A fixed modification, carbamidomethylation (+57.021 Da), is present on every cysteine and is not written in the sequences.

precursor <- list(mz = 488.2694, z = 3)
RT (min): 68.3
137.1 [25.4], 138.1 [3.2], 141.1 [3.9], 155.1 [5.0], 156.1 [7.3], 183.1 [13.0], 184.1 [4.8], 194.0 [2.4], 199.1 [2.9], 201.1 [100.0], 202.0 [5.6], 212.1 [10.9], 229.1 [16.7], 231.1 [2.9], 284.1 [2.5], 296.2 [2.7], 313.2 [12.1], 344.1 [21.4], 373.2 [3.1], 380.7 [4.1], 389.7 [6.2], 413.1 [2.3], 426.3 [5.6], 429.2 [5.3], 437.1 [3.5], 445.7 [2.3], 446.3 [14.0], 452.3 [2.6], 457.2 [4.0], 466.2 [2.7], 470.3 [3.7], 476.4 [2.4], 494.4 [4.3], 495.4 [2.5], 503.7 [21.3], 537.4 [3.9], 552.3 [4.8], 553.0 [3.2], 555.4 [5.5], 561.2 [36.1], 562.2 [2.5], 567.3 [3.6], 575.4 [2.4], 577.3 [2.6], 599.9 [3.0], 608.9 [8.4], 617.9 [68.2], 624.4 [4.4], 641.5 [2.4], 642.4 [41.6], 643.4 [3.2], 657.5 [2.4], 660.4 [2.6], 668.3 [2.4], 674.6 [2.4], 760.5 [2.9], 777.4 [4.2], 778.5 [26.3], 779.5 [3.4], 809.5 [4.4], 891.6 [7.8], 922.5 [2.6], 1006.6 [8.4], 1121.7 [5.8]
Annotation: y1 +K[+8.0142] 155.1; y2 +G 212.1; y3 +T 313.2; y4 +L 426.3; y5 +E 555.4; y6 +S 642.4; y7 +K[+8.0142] 778.5; y7++ 389.7; y8 +L 891.6; y9 +D 1006.6; y9++ 503.7; y10 +D 1121.7; y10++ 561.2; y11++ +L 617.9; y12++ +L 674.6; b2 +DL 229.1; b4 +LD 457.2; y1-H2O 137.1; y3-NH3 296.2; y5-H2O 537.4; y6-H2O 624.4; y7-H2O 760.5; y11-H2O++ 608.9; a2 201.1; a4 429.2; y6 M+1 643.4; y7 M+1 779.5
Match: DLLDDLK[+8.0142]SELTGK[+8.0142]
Assignment confidence: confident
Elemental formula: C50[13C]12H107N11[15N]4O24
Monoisotopic mass: 1461.7897 Da
Precursor error: -2.3 ppm
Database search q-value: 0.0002
Taxon: Homo sapiens
Stretches of unproven order: none

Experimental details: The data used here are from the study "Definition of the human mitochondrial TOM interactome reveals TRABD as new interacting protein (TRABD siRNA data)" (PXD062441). The sample material stems from Homo sapiens. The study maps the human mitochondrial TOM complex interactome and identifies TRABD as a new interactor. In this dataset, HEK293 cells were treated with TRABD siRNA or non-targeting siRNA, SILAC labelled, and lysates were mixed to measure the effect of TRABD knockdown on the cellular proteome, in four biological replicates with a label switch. Enzymatic digestion was performed using trypsin. MS/MS on Orbitrap Ascend, fragmentation by HCD. Fragment m/z values are accurate only to about 0.5.